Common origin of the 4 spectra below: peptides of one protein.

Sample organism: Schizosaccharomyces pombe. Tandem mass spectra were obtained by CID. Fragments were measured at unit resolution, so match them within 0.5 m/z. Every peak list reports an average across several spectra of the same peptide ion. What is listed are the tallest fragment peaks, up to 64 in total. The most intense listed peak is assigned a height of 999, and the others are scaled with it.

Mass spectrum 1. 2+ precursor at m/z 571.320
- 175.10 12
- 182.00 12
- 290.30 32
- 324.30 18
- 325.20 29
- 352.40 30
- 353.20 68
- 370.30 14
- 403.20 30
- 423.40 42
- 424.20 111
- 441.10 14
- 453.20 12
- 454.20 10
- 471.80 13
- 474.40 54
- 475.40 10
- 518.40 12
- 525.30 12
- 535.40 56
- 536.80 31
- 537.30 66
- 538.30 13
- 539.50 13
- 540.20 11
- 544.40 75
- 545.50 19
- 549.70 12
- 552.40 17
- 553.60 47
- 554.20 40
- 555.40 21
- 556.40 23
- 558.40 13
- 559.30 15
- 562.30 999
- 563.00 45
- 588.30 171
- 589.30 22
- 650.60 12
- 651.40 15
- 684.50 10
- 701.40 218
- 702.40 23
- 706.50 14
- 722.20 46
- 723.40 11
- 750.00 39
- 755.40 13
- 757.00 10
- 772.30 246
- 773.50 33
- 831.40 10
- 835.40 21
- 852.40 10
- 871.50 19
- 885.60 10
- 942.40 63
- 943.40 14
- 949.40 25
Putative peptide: QAGLALNALDR
Match confidence: confident
Alternatives: none found
What each peak is: 290.30 is y2; 353.20 is b4-NH3; 403.20 is y3; 423.40 is b5-H2O; 424.20 is b5-NH3; 474.40 is y4; 475.40 is y4 M+1; 537.30 is b6-NH3; 538.30 is b6-NH3 M+1; 554.20 is b6; 562.30 is precursor-H2O^2; 588.30 is y5; 589.30 is y5 M+1; 701.40 is y6; 702.40 is y6 M+1; 772.30 is y7; 835.40 is b9-NH3; 942.40 is y9; 943.40 is y9 M+1; 949.40 is b10-H2O

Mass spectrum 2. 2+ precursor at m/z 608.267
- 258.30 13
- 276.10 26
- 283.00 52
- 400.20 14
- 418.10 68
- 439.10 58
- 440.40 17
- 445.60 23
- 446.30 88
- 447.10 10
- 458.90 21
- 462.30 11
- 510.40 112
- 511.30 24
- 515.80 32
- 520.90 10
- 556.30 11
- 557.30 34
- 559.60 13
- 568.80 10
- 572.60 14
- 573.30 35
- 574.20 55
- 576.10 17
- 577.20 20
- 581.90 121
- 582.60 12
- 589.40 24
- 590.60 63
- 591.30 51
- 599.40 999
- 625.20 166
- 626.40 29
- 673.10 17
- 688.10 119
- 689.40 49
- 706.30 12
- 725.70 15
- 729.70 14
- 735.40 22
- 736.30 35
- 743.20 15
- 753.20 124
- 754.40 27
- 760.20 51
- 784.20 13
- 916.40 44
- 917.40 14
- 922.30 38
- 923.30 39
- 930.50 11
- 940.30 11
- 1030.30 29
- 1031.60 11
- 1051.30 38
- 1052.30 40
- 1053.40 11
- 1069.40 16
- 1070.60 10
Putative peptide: QGNYQDAYEK
Match confidence: confident
Alternatives: none found
What each peak is: 276.10 is y2; 283.00 is b3-NH3; 439.10 is y3; 446.30 is b4-NH3; 447.10 is b4-NH3 M+1; 458.90 is y7^2; 510.40 is y4; 511.30 is y4 M+1; 515.80 is y8^2; 573.30 is b5-H2O; 574.20 is b5-NH3; 591.30 is b5; 599.40 is precursor-H2O^2; 625.20 is y5; 688.10 is b6-H2O; 689.40 is b6-NH3; 735.40 is y6-H2O; 736.30 is y6-NH3; 753.20 is y6; 760.20 is b7-NH3; 916.40 is y7; 917.40 is y7 M+1; 922.30 is b8-H2O; 923.30 is b8-NH3; 1030.30 is y8; 1051.30 is b9-H2O; 1052.30 is b9-NH3; 1053.40 is b9-NH3 M+1

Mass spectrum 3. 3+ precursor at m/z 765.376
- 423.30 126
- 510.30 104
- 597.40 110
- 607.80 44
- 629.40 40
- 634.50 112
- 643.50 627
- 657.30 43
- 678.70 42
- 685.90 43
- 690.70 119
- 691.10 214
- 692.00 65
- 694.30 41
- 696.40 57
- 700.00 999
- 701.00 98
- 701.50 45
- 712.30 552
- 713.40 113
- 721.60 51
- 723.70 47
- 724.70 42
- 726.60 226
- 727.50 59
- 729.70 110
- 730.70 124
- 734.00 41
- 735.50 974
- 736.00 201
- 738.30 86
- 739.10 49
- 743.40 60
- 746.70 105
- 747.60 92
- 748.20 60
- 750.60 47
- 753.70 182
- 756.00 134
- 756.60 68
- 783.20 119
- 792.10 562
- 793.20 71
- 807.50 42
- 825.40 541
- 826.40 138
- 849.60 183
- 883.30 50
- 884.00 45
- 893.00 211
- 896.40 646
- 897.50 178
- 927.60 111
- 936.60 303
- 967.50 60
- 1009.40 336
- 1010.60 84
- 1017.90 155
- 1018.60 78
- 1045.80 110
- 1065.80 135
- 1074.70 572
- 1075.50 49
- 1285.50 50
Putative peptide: RPEEALSDSDNALAIDSSYLK
Match confidence: confident
Alternatives: none found
What each peak is: 423.30 is y3; 510.30 is y4; 597.40 is y5; 607.80 is b11^2; 634.50 is b12-H2O^2; 643.50 is b12^2; 694.30 is y6-H2O; 696.40 is b6; 700.00 is b13^2; 712.30 is y6; 713.40 is y6 M+1; 735.50 is b14^2; 756.60 is y14^2; 792.10 is b15^2; 807.50 is y7-H2O; 825.40 is y7; 826.40 is y7 M+1; 849.60 is b16^2; 893.00 is b17^2; 896.40 is y8; 897.50 is y8 M+1; 927.60 is b18-H2O^2; 936.60 is b18^2; 967.50 is b9-H2O; 1009.40 is y9; 1010.60 is y9 M+1; 1017.90 is b19^2; 1074.70 is b20^2; 1285.50 is b12

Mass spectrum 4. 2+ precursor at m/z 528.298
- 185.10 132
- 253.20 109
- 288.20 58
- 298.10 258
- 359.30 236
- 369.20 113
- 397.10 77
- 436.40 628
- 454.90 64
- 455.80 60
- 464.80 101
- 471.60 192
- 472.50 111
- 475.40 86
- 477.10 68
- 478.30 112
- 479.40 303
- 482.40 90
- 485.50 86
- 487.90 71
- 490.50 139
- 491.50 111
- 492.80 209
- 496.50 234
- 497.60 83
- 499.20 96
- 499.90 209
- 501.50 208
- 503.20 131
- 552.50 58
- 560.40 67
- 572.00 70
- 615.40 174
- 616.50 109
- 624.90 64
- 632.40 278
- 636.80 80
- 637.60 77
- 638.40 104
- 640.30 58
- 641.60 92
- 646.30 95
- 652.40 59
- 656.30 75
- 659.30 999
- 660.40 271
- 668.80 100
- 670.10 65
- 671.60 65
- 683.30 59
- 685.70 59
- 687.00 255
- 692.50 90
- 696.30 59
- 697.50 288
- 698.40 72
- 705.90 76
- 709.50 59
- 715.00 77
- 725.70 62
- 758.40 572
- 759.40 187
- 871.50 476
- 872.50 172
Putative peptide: LALVYHPDK
Match confidence: confident
Alternatives: none found
What each peak is: 185.10 is b2; 298.10 is b3; 359.30 is y3; 436.40 is y7^2; 478.30 is y4-H2O; 496.50 is y4; 497.60 is y4 M+1; 560.40 is b5; 659.30 is y5; 660.40 is y5 M+1; 697.50 is b6; 698.40 is b6 M+1; 758.40 is y6; 759.40 is y6 M+1; 871.50 is y7; 872.50 is y7 M+1

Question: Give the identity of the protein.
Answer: DnaJ homolog subfamily C member 7 homolog (SPBC543.02c, Q9HGM9).

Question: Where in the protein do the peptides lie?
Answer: QAGLALNALDR (120-130), QGNYQDAYEK (236-245), RPEEALSDSDNALAIDSSYLK (276-296), LALVYHPDK (372-380).

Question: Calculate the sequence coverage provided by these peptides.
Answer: Together they cover 51 out of 476 residues (11%).